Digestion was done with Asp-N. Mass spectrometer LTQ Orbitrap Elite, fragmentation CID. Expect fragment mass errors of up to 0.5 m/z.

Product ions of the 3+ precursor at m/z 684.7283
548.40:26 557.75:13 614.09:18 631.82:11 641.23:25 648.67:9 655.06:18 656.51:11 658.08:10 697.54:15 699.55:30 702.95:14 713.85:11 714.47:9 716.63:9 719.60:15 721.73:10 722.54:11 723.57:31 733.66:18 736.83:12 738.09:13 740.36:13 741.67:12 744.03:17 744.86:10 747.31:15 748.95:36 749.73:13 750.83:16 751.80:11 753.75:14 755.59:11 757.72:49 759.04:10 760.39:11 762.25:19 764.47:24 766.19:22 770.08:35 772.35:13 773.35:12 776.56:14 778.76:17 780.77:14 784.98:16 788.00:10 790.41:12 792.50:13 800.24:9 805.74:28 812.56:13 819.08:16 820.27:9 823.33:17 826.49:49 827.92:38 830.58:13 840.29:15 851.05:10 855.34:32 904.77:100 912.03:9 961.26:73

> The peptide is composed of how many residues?
The peptide has 19 residues.

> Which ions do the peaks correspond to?
826.49 -> y7, 699.55 -> y13^2, 748.95 -> y14^2, 805.74 -> y15^2, 855.34 -> y16^2, 614.09 -> b12^2, 904.77 -> b17^2, 961.26 -> b18^2, 548.40 -> y9^2 or b11-18^2

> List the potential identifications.
DDIVLVGGSTRIPKVQELL
Probability: 99%

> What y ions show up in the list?
y7, y13, y14, y15 and y16.

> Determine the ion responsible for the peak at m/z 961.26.
m/z: 961.26 | Ion: b18^2 | Description: the first 18 residues (DDIVLVGGSTRIPKVQEL), charge 2+

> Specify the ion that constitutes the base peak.
Ion b17^2 is the peak at m/z 904.77: the first 17 residues (DDIVLVGGSTRIPKVQE), charge 2+.

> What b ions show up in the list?
b12, b17 and b18.